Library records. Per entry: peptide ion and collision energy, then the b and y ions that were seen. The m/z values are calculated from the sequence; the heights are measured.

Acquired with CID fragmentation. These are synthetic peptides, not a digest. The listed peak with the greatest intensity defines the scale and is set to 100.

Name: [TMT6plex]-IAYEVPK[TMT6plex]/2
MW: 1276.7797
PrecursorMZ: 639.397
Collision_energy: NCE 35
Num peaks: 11
343.254 28 b(1)
376.276 12 y(1)
414.291 25 b(2)
473.328 100 y(2)
572.397 26 y(3)
577.355 18 b(3)
701.440 15 y(4)
706.397 52 b(4)
805.466 56 b(5)
864.503 26 y(5)
935.540 41 y(6)

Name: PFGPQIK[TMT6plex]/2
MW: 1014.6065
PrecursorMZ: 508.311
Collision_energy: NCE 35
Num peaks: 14
245.128 16 b(2)
302.150 22 b(3)
357.739 43 y(4)++
376.276 100 y(1)
386.250 44 y(5)++
399.203 2 b(4)
459.784 34 y(6)++
489.360 41 y(2)
527.261 9 b(5)
617.418 9 y(3)
640.345 36 b(6)
714.471 48 y(4)
771.493 91 y(5)
918.561 4 y(6)

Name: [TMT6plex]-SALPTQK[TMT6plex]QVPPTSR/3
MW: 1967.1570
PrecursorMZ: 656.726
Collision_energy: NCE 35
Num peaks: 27
230.629 10 y(4)++
317.202 6 b(1)
363.199 2 y(3)
388.239 12 b(2)
392.719 2 y(7)++
460.251 4 y(4)
501.323 29 b(3)
557.304 58 y(5)
571.348 14 y(8)++
592.874 25 b(7)++
598.376 2 b(4)
635.377 72 y(9)++
685.901 3 y(10)++
699.424 4 b(5)
706.437 100 b(9)++
734.428 47 y(11)++
754.964 6 b(10)++
784.431 7 y(7)
790.970 9 y(12)++
826.488 12 y(13)++
827.482 6 b(6)
854.014 2 b(12)++
897.530 16 b(13)++
1184.740 1 b(7)
1312.799 2 b(8)
1411.867 2 b(9)
1467.848 2 y(11)